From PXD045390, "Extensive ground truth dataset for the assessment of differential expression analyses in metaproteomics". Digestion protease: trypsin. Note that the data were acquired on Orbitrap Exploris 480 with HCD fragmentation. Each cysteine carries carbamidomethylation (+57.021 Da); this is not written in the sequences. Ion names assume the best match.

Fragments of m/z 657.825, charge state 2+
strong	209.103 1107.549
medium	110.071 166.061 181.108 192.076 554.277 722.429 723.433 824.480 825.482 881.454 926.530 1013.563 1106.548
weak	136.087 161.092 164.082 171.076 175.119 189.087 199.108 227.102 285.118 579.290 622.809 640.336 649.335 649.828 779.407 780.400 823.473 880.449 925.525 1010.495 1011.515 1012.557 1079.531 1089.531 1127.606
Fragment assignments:
- H immonium, 110.071
- y1+, 175.119
- a2+, 181.108
- b2+, 209.103
- y5+, 579.290
- y7+, 779.407
- y8+, 880.449
- y10-NH3+, 1089.531
- y10+, 1106.548
Candidates:
- AHPETSIGSYPR: 90%
Elemental formula: C57H87N17O19
Calculated mass: 1313.6364 Da
Intensity explained: 33%
Bonds covered: 5 of 11
Precursor neutral mass: 1313.635 Da